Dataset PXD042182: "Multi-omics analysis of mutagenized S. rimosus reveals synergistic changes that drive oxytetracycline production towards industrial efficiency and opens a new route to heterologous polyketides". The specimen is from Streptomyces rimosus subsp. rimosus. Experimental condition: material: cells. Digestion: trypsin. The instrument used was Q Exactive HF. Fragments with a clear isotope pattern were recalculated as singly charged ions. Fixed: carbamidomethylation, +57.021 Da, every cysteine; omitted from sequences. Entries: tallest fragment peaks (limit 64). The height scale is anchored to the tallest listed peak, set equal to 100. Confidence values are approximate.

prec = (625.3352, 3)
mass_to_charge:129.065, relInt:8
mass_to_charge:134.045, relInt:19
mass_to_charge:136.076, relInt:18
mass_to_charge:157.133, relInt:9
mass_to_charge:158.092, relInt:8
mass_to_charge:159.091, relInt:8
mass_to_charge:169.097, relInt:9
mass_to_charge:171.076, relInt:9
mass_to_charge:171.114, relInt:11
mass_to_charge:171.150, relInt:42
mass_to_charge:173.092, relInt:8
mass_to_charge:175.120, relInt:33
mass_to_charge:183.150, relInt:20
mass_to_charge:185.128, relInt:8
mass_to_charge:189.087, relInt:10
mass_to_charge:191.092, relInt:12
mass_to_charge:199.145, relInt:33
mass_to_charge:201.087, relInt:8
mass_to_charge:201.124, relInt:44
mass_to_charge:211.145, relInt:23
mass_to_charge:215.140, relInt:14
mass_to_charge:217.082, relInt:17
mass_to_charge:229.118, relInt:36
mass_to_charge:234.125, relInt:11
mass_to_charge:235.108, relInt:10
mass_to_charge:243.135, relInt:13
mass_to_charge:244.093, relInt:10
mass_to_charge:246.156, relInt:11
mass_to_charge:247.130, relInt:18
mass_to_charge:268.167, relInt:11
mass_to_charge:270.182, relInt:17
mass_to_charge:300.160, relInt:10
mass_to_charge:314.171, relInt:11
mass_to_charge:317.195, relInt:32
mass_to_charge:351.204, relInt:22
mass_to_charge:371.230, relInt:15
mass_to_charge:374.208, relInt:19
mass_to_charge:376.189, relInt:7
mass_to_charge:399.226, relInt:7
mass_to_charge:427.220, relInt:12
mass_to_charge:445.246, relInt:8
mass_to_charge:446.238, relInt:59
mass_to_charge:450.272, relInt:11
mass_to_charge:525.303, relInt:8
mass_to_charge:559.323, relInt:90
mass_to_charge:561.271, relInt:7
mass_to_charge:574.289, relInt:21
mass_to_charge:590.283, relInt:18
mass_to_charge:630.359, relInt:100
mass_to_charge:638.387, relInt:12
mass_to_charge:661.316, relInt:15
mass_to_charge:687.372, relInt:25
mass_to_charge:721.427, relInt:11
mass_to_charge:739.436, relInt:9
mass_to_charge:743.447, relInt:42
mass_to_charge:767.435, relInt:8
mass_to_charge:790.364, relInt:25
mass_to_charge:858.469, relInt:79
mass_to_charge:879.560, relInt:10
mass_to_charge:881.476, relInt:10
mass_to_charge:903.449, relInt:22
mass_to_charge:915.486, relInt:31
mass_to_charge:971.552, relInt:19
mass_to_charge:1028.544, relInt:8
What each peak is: 136.076 = imm Y | 157.133 = internal LA-28 | 158.092 = y1-17 | 173.092 = internal AE-28 | 175.120 = y1 | 183.150 = internal PL-28 | 185.128 = internal LA | 189.087 = a2 | 201.087 = internal AE | 201.124 = internal LD-28 | 211.145 = internal PL | 215.140 = internal EL-28 | 217.082 = b2 | 229.118 = internal LD | 235.108 = internal YA | 243.135 = internal EL | 246.156 = y2 | 314.171 = internal AEL | 317.195 = y3 | 374.208 = internal PLY | 399.226 = a4 | 427.220 = b4 | 445.246 = internal PLYA | 446.238 = y4 | 559.323 = y5 | 574.289 = internal PLYAE | 590.283 = b5 | 630.359 = y6 | 661.316 = b6 | 687.372 = internal PLYAEL | 743.447 = y7 | 790.364 = b7 | 858.469 = y8 | 903.449 = b8 | 971.552 = y9
Candidates, best first:
1. TDPLYAELLDLALEAAR	99%
Molecular formula: C84H136N20O28 | Explained intensity: 69% | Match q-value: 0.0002 | Protein match: Inositol-1-monophosphatase (suhB2, A0ABY3YWT5) | Residues: 2-18 | Species: Streptomyces rimosus | Residues whose order the peaks leave open: T1-D2, P3-L4